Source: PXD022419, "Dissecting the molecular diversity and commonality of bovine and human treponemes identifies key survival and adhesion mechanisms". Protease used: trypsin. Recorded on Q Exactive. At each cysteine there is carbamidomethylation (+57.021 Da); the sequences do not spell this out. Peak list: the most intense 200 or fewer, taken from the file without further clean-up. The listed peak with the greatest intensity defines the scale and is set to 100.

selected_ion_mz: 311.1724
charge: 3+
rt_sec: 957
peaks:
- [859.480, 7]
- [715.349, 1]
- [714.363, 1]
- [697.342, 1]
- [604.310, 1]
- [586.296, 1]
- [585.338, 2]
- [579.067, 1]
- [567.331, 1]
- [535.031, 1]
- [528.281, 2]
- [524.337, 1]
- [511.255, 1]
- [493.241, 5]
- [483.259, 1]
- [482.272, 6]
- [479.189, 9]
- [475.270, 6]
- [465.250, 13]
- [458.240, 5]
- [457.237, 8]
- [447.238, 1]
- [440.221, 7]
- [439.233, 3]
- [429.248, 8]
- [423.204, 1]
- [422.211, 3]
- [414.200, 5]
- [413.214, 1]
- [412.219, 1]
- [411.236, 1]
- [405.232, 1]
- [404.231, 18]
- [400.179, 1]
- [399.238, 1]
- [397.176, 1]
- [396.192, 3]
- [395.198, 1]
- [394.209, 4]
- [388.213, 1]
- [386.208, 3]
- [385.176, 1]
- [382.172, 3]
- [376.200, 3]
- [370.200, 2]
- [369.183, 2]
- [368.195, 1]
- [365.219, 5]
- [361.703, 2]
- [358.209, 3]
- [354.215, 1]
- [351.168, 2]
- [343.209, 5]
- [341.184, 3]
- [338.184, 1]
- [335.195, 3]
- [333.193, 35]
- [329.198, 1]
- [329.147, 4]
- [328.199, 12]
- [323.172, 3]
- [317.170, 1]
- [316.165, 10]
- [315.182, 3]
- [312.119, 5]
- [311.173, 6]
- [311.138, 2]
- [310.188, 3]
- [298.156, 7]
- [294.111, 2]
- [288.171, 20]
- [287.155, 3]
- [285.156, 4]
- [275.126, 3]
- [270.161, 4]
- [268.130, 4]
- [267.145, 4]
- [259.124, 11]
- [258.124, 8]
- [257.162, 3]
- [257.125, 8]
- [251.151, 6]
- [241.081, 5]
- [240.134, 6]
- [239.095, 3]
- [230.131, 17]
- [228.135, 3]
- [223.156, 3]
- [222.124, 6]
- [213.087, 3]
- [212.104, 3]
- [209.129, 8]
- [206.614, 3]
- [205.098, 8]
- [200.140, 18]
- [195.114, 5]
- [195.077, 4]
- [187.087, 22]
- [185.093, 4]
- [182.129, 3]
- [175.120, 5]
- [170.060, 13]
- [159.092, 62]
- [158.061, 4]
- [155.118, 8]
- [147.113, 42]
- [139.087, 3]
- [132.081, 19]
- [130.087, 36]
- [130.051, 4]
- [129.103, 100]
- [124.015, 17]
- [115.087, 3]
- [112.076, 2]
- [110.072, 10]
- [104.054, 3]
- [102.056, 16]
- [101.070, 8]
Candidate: AKQEAAWK (prob. 0.99)
Chemical formula: C42H66N12O12; Mass error: +3.3 ppm; Intensity explained: 48%; Bond coverage: 6 of 7; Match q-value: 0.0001; Protein match: ABC transporter substrate-binding protein (HMPREF9195_00521, A0AA87NSU5); Residues: 329-336; Measured neutral mass: 930.495 Da
Assignments:
  101.070 imm. Q
  102.056 imm. E
  129.103 y1-18
  130.087 y1-17
  147.113 y1
  159.092 imm. W
  182.129 b2-18
  200.140 b2
  311.138 QEA-18 internal
  311.173 prec^3
  315.182 y2-18
  316.165 y2-17
  317.170 y2-17 iso1
  328.199 b3
  329.147 QEA internal
  333.193 y2
  368.195 KQE-18 internal
  386.208 KQE internal
  404.231 y3
  405.232 y3 iso1
  439.233 b4-18
  475.270 y4
  511.255 b5-17
  528.281 b5
  586.296 y5-18
  604.310 y5
  714.363 y6-18
  715.349 y6-17